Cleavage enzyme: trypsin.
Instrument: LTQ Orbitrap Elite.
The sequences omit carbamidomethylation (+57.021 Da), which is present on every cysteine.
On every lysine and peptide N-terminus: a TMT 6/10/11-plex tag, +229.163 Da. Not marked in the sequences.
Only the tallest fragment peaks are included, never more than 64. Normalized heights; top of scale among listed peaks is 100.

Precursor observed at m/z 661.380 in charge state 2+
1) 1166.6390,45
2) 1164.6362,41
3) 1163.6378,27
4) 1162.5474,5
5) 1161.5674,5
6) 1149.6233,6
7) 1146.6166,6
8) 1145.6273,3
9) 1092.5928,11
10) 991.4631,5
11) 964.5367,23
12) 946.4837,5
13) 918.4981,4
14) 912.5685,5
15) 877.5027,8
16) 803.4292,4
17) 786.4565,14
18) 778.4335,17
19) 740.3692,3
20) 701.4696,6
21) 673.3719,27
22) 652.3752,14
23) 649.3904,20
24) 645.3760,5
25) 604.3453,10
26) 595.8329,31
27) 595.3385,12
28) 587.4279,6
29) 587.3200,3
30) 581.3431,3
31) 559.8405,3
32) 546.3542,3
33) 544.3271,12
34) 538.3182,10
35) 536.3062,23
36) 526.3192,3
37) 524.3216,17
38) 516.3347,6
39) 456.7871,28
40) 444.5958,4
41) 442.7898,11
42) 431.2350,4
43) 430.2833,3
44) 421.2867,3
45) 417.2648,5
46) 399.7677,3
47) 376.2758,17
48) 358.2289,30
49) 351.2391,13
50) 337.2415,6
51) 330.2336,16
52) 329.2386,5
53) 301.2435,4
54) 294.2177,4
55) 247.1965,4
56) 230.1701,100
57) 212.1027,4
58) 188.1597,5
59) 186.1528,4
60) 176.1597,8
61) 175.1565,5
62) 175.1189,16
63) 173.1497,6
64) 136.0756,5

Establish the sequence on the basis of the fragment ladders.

The precursor's neutral mass is 1320.745 Da, given m/z 661.380 and charge 2+.

From a start of water plus a proton (19.018), the y ions read from the C-terminal end:
y1 376.2758: +357.2580 = K(+229.16)
y2 536.3062: +160.0304 = C(+57.02)
y3 649.3904: +113.0842 = L/I
y4 778.4335: +129.0431 = E
y5 877.5027: +99.0692 = V
y6 964.5367: +87.0340 = S
Last y -> MH+ (whole peptide): 357.22 = Q with the terminal +229.16

b series, reading in from the N-terminus, initial value a proton (1.007):
b1 358.2289: +357.2216 = Q with the terminal +229.16
b 544.3271: +186.0982 = a gap that could be W, or S + V
b 673.3719: +129.0448 = E
b 786.4565: +113.0846 = L/I
b 946.4837: +160.0272 = C(+57.02)
Remaining mass between the last b ion and MH+ - H2O: 357.26 = K(+229.16)

The sequence assigned to this spectrum is QSVELCK, and its computed mass is 1320.748 Da. These steps cannot tell L from I.

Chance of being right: 0.99
Peaks accounted for: 230.1701 -> whole tag | 330.2336 -> a(1) | 358.2289 -> b(1) | 376.2758 -> y(1) | 417.2648 -> a(2) | 516.3347 -> a(3) | 526.3192 -> b(3)-18 | 536.3062 -> y(2) | 544.3271 -> b(3) | 645.3760 -> a(4) | 649.3904 -> y(3) | 652.3752 -> parent-18^2 | 673.3719 -> b(4) | 778.4335 -> y(4) | 786.4565 -> b(5) | 877.5027 -> y(5) | 918.4981 -> a(6) | 946.4837 -> b(6) | 964.5367 -> y(6)